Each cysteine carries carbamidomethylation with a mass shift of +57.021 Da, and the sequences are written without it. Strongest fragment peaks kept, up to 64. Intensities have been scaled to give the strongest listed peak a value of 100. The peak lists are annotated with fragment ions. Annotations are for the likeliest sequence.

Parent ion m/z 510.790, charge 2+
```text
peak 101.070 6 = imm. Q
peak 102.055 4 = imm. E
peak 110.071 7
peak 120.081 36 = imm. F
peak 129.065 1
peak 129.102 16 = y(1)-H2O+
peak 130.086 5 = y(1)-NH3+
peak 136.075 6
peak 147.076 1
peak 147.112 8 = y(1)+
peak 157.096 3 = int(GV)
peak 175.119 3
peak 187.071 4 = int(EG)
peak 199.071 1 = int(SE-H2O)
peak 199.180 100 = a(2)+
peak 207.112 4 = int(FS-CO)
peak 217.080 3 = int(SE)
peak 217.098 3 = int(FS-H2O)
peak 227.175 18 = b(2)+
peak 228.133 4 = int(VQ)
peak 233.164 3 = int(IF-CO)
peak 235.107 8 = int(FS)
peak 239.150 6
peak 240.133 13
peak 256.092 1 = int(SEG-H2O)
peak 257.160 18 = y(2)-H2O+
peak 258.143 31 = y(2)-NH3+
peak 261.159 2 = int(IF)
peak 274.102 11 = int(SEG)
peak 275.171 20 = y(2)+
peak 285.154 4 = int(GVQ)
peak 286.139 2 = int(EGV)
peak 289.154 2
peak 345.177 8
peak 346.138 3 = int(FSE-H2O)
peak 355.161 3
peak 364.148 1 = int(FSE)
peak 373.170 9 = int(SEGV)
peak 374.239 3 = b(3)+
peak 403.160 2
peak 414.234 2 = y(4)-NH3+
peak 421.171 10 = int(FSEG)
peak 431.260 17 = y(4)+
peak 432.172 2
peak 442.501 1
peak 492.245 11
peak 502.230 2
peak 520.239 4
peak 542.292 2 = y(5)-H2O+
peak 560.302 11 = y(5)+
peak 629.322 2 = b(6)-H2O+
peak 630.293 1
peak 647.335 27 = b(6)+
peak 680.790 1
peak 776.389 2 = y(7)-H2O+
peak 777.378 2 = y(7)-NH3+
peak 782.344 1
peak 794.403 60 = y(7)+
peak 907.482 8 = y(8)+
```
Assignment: IIFSEGVQK - firm, 99%
Monoisotopic mass: 1019.5651 Da
Bond coverage: 8 of 8
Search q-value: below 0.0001
Order not shown by the fragments: none

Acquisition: The sample: material: cell pellet. For digestion, trypsin was used. The peptides were measured on Q Exactive.